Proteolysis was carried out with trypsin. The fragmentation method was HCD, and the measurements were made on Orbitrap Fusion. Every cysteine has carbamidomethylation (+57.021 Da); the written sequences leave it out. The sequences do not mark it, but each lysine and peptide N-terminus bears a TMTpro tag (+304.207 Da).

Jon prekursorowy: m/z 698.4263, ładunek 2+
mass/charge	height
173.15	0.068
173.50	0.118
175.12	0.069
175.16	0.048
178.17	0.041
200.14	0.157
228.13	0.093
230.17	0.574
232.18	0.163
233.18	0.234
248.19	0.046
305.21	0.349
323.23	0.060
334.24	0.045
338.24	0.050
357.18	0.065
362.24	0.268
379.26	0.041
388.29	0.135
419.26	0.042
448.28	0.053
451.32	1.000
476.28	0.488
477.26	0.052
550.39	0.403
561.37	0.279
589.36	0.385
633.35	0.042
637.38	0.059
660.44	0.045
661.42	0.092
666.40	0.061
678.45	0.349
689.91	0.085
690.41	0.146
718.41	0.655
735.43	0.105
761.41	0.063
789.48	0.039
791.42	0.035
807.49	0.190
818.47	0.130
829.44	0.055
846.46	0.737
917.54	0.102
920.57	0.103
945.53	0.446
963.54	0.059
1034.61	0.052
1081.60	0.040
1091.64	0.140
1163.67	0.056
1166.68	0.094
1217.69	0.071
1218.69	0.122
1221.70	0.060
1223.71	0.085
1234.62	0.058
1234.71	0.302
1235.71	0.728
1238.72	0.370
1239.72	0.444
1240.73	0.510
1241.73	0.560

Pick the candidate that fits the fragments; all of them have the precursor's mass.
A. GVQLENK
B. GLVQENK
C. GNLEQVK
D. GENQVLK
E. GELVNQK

Answer: C
Looking at matched b and y ions, we get 6 for A, 4 for B, 12 for C, 4 for D and 4 for E.

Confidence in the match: 99%
Annotation:
ion	m/z
y1	451.32
b5	846.46
b4	718.41
b2	476.28
b6	945.53
y2	550.39
b3	589.36
tag ion	305.21
y3	678.45
a3	561.37
b1	362.24
y4	807.49
int. NL-CO	200.14
a4	690.41
a5	818.47
y5	920.57
a6	917.54
int. NL	228.13
y3-NH3	661.42
parent-NH3++	689.91
int. NLE	357.18
b5-NH3	829.44
a2	448.28
y6	1034.61
a1	334.24
y3-H2O	660.44
y4-H2O	789.48